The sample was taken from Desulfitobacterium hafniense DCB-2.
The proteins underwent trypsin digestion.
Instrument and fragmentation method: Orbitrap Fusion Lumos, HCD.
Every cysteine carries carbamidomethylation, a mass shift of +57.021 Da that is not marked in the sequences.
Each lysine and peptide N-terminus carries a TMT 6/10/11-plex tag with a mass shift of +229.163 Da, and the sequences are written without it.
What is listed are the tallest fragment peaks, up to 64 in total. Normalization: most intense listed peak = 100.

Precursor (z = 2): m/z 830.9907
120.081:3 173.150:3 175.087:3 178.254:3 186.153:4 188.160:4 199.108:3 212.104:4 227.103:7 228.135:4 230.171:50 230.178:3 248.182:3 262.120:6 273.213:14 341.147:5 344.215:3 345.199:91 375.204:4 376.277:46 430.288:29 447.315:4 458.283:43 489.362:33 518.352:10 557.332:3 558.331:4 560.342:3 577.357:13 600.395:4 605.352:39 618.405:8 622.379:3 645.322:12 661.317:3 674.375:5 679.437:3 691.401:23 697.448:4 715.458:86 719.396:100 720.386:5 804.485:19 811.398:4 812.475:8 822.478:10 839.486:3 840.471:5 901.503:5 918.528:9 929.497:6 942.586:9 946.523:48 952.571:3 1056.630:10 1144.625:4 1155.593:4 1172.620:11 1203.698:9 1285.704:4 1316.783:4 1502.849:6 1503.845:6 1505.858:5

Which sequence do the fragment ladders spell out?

Precursor m/z 830.9907 at 2+ works out to 1659.967 Da neutral mass.

y ions: C-terminus first, starting mass water plus a proton (19.018):
y1 376.277: +357.259 = K(+229.16)
y2 489.362: +113.085 = L/I
y3 618.405: +129.043 = E
y4 715.458: +97.053 = P
y6 942.586: +227.128 = maybe A + R, or L/I + N, or Q + V; order not shown
y7 1056.630: +114.044 = N
y8 1203.698: +147.068 = F
y9 1316.783: +113.085 = L/I
Delta mass, final y ion to intact peptide (MH+): 344.19 = D with the terminal +229.16

The b ions, taken from the N-terminus, build up from a proton (1.007):
b1 345.199: +344.192 = D with the terminal +229.16
b2 458.283: +113.084 = L/I
b3 605.352: +147.069 = F
b4 719.396: +114.044 = N
b6 946.523: +227.127 = maybe A + R, or L/I + N, or Q + V; order not shown
b8 1172.620: +226.097 = maybe E + P; order not shown
b9 1285.704: +113.084 = L/I
End of the b ladder to MH+ - H2O: 357.26 = K(+229.16)

That gives DLFN[227.127 Da]PELK; these steps do not settle the rest. Read L as L or I.

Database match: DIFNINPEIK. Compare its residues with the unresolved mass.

227.127 = IN (calculated 227.127)
Whole peptide: calculated 1659.960 Da, measured 1659.967.

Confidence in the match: 99%
Assignments: 120.081: imm(F), 199.108: int(PE-CO), 212.104: int(NP), 227.103: int(PE), 228.135: int(NI), 230.171: tag ion, 262.120: int(FN), 341.147: int(NPE), 345.199: b1+, 375.204: int(IFN), 376.277: y1+, 430.288: a2+, 458.283: b2+, 489.362: y2+, 577.357: a3+, 600.395: y3-H2O+, 605.352: b3+, 618.405: y3+, 691.401: a4+, 697.448: y4-H2O+, 715.458: y4+, 719.396: b4+, 812.475: y5-NH3+, 822.478: precursor-NH3++, 918.528: a6+, 929.497: b6-NH3+, 942.586: y6+, 946.523: b6+, 1056.630: y7+, 1144.625: a8+, 1155.593: b8-NH3+, 1172.620: b8+, 1203.698: y8+, 1285.704: b9+, 1316.783: y9+